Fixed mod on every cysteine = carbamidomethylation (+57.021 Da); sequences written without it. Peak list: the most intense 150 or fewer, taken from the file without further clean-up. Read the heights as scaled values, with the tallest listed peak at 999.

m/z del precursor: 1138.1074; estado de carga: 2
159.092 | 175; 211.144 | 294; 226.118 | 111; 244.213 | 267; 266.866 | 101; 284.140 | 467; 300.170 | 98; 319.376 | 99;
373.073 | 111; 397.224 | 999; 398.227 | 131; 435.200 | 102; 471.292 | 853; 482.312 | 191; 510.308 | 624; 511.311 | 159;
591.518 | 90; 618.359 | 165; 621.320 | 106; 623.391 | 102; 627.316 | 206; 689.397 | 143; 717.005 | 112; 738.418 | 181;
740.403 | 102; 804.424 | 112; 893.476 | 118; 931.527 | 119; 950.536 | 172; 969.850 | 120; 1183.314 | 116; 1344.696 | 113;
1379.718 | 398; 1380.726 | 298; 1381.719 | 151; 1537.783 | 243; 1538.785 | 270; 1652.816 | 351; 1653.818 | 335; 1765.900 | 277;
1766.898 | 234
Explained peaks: 471.292 y5 | 618.359 y6 +F | 689.397 y7 +A | 931.527 y9 +LE | 1379.718 y13 | 1537.783 y15 +GT | 1652.816 y16 +N(deam) | 1765.900 y17 +I | 211.144 b2 +IP | 397.224 b3 +W | 510.308 b4 +L | 623.391 b5 +I | 738.418 b6 +N(deam) | 482.312 a4 | 226.118 internal-PGA | 284.140 internal-PW | 300.170 internal-WL | 159.092 imm. W | 398.227 b3 iso1 | 511.311 b4 iso1 | 1380.726 y13 iso1 | 1381.719 y13 iso2 | 1538.785 y15 iso1 | 1653.818 y16 iso1 | 1766.898 y17 iso1
Proposed peptide: IPWLIN(deam)GTPTSYLEAFPGAVK - 99%
Molecular formula: C109H163N23O30
Calculated monoisotopic mass: 2274.1936 Da
Matched intensity: 78%
Cleavages seen: 10 of 20
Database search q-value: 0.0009
From protein: Alanine--tRNA ligase (EHI_198790, C4LWS5)
Protein positions: 277-297
Protein's organism: Entamoeba histolytica
Stretches of unproven order: I1-P2, G7-T8, P9-Y12, L13-E14, P17-K21

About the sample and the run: The biological material was derived from Entamoeba histolytica HM-1:IMSS. The sample: strain: HM-1:IMSS; material: trophozoites; genotype: HA-EhRacM overexpression; treatment: DSP crosslinking; medium: BIS medium; extract: anti-HA co-immunoprecipitation eluate. Cleaved with trypsin. Acquisition instrument: Orbitrap Fusion Lumos.